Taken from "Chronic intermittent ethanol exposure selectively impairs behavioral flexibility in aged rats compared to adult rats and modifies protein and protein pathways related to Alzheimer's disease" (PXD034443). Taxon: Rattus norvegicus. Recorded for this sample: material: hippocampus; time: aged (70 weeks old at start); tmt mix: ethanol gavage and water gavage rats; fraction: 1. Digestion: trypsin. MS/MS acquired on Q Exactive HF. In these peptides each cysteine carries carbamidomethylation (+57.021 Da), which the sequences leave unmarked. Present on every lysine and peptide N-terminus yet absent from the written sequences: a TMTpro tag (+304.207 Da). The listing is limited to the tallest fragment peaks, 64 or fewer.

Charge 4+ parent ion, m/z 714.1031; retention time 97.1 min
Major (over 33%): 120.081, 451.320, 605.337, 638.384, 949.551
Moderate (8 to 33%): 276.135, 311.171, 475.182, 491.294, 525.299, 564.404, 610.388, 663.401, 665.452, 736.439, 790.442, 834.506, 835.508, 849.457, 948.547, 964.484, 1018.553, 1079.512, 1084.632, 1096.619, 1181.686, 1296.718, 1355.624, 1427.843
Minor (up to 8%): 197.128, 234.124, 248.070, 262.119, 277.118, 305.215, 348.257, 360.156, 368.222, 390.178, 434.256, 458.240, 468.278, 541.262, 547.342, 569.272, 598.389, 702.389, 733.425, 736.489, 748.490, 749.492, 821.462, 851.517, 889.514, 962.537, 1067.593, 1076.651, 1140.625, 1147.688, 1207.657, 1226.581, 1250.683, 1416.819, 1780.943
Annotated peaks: imm. F = 120.081; internal SC = 248.070; internal FE = 277.118; intact tag = 305.215; internal PFD = 360.156; y1 = 451.320; internal PFDD = 475.182; b1 = 491.294; y7-18^2 = 525.299; y2 = 564.404; b2 = 605.337; y3 = 665.452; b3 = 702.389; y4 = 736.489; a4 = 821.462; b4 = 849.457; y5 = 851.517; b5 = 964.484; y7 = 1067.593; b6 = 1079.512; b7 = 1226.581; b8 = 1355.624
Call: WNPFDDFEIASCSEDATIK
Confidence in the match: 0.99
Could also be: -
Modified residues: only the fixed ones
Monoisotopic mass: 2852.3824 Da
Precursor mass error: +0.3 ppm
Share of listed intensity explained: 44%
Bond coverage: 14 of 18
Neutral mass: 2852.383 Da
Order not fixed by the main ion series: I9-C12, S13-E14